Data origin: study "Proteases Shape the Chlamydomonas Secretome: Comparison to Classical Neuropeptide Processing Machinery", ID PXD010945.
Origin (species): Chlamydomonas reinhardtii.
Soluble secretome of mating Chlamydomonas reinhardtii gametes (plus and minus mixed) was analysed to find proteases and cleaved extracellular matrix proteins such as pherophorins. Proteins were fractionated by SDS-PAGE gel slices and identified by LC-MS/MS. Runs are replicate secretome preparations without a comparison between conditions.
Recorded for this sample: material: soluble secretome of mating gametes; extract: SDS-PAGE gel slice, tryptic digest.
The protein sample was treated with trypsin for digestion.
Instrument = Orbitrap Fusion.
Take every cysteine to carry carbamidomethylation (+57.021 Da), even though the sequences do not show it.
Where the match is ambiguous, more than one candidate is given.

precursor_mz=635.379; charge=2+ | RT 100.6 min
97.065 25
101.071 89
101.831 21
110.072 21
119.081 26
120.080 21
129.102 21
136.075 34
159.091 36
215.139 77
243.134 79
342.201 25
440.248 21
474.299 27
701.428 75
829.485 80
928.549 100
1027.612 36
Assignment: ELVVQNLSVLR
Posterior probability: 0.99
Also possible: none
Modifications: none; Elemental formula: C56H100N16O17; Bonds covered: 5 of 10; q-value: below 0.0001; From protein: RNA helicase (CHLRE_06g306850v5, A0A2K3DRJ8); Protein's organism: Chlamydomonas reinhardtii
Ion assignments:
| m/z | ion |
|---|---|
| 474.299 | y4 |
| 701.428 | y6 |
| 829.485 | y7 |
| 928.549 | y8 |
| 1027.612 | y9 |
| 243.134 | b2 |
| 342.201 | b3 |
| 215.139 | a2 |
| 101.071 | immonium Q |